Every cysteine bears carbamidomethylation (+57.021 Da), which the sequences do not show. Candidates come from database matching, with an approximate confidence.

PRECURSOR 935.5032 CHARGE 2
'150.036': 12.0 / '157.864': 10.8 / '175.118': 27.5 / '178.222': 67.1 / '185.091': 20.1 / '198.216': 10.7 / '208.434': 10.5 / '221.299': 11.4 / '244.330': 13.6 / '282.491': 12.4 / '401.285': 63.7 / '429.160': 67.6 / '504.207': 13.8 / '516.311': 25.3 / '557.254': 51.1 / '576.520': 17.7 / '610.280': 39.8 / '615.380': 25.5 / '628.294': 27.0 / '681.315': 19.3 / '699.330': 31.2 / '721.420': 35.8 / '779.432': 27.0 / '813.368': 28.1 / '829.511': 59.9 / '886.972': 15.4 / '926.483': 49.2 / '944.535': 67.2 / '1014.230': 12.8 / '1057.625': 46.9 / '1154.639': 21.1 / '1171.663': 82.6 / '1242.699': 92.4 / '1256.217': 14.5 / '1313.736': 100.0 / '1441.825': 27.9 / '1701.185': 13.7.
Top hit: PSEDKAANLDTIVDLLR
Certainty: 99%
Mods: none
Formula: C80H136N22O29
Monoisotopic mass: 1868.9844 Da
Mass error: +4.0 ppm
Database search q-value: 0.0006
Observed mass: 1868.992 Da
Order taken from the database: E3-D4, T11-I12
Interpreted peaks:
| m/z | ion |
|---|---|
| 175.118 | y1 |
| 185.091 | b2 |
| 401.285 | y3 |
| 429.160 | b4 |
| 516.311 | y4 |
| 557.254 | b5 |
| 610.280 | b6-H2O |
| 615.380 | y5 |
| 628.294 | b6 |
| 681.315 | b7-H2O |
| 699.330 | b7 |
| 721.420 | y13++ |
| 813.368 | b8 |
| 829.511 | y7 |
| 886.972 | y16++ |
| 926.483 | precursor-H2O++ |
| 944.535 | y8 |
| 1057.625 | y9 |
| 1154.639 | y10-NH3 |
| 1171.663 | y10 |
| 1242.699 | y11 |
| 1313.736 | y12 |
| 1441.825 | y13 |

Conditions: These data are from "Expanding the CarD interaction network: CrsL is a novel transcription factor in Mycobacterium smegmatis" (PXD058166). Origin (species): Mycolicibacterium smegmatis. The sample: material: cells; genotype: CarD-FLAG; treatment: anhydrotetracycline induction; dose: 1 ng/mL anhydrotetracycline; time: stationary phase (24 h); medium: Middlebrook 7H9 with 0.2% glycerol and 0.05% Tween 80; extract: anti-FLAG immunoprecipitation eluate. The protease used was trypsin. Run on Orbitrap Fusion Lumos, fragmented with HCD.